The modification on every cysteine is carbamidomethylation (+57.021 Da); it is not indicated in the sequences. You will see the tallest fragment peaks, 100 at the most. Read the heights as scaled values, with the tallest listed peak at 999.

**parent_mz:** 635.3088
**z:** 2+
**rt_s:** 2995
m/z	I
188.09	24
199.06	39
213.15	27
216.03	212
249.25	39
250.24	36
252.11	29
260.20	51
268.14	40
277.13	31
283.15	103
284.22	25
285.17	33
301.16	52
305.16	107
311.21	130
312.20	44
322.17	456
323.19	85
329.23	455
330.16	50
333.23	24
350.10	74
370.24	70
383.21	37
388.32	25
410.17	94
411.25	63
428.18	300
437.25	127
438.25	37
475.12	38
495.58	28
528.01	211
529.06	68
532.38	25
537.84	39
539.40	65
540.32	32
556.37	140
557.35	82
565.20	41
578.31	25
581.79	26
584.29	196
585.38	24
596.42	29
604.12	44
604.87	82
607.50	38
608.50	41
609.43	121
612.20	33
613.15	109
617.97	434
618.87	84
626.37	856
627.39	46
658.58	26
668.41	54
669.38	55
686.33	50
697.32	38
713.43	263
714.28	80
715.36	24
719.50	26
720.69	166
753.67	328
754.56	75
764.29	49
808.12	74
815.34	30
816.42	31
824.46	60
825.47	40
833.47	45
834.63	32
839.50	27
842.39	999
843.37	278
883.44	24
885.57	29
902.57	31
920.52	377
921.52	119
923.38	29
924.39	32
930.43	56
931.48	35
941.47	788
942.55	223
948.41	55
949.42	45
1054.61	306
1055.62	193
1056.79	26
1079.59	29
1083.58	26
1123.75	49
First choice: NTLVEEFDFR 99%
Modifications: none
Precursor mass error: -0.5 ppm
Matched intensity: 63%
Backbone bonds with an ion: 7 of 9
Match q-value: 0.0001
From protein: GTP-binding protein, putative (Tb07.29D18.100, Q57TZ4)
Residues: 549-558
Explained peaks: 842.39 -> y6+, 626.37 -> prec-H2O++, 941.47 -> y7+, 322.17 -> y2+, 329.23 -> b3+, 1054.61 -> y8+, 428.18 -> b4+, 843.37 -> y6+ isotope, 713.43 -> y5+, 942.55 -> y7+ isotope, 216.03 -> b2+, 528.01 -> y8++, 584.29 -> y4+, 1055.62 -> y8+ isotope, 311.21 -> b3-H2O+, 437.25 -> y3+, 305.16 -> y2-NH3+, 410.17 -> b4-H2O+, 557.35 -> b5+, 714.28 -> y5+ isotope, 539.40 -> b5-H2O+, 824.46 -> y6-H2O+, 930.43 -> b8-H2O+, 669.38 -> b6-NH3+, 948.41 -> b8+, 668.41 -> b6-H2O+, 301.16 -> a3+, 686.33 -> b6+, 833.47 -> b7+, 825.47 -> y6-H2O+ isotope, 199.06 -> b2-NH3+, 438.25 -> y3+ isotope, 924.39 -> y7-NH3+, 816.42 -> b7-NH3+, 815.34 -> b7-H2O+, 188.09 -> a2+, 585.38 -> y4+ isotope

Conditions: The specimen is from Trypanosoma brucei brucei TREU927. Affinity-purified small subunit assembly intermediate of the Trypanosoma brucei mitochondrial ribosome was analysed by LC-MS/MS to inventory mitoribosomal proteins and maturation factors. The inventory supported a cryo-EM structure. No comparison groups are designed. Sample details: strain: TREU927; material: affinity-purified mitoribosomal small subunit assembly intermediate. The peptides come from proteins digested with trypsin. Analysis was carried out on LTQ Orbitrap Elite. Expect fragment mass errors of up to 0.5 m/z.